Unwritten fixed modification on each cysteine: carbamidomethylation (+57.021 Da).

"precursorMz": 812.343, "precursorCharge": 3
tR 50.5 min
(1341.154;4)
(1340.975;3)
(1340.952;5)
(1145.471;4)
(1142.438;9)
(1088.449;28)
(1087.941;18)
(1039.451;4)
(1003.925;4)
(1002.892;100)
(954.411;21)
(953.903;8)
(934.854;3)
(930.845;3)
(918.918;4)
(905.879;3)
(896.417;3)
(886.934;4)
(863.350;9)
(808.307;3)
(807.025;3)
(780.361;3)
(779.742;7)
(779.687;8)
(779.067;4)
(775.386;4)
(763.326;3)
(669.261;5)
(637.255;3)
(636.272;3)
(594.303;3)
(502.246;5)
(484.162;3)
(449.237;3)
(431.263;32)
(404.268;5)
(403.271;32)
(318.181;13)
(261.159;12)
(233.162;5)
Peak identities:
y4 502.246
y7 +PPS(+79.97) 863.350
y11^2 637.255
y17^2 1002.892
y19^2 +GI 1087.941
y20^3 +L 763.326
b2 +FL 261.159
b3 +G 318.181
b4 +I 431.263
y17-H3PO4^2 953.903
a2 233.162
a4 403.271
p-H3PO4^3 779.687
y19^2 iso1 1088.449
Peptide: FLGIPDENFEDHSAPPS(+79.97)PEEK
Reliability: fairly confident, 90%
Elemental formula: C105H152N25O40P; Backbone bonds with an ion: 7 of 20; Source protein: Mitogen-activated protein kinase kinase kinase 5 (MAP3K5, Q99683); Protein positions: 1017-1037; Taxon: Homo sapiens; Cleavage: one end was not made by the enzyme; Stretches of unproven order: P5-E10, D11-A14, P15-S17, P18-K21

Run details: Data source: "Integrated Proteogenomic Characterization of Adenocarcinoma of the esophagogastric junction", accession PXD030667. Taxon: Homo sapiens. The peptides come from proteins digested with trypsin. Recorded on autoflex.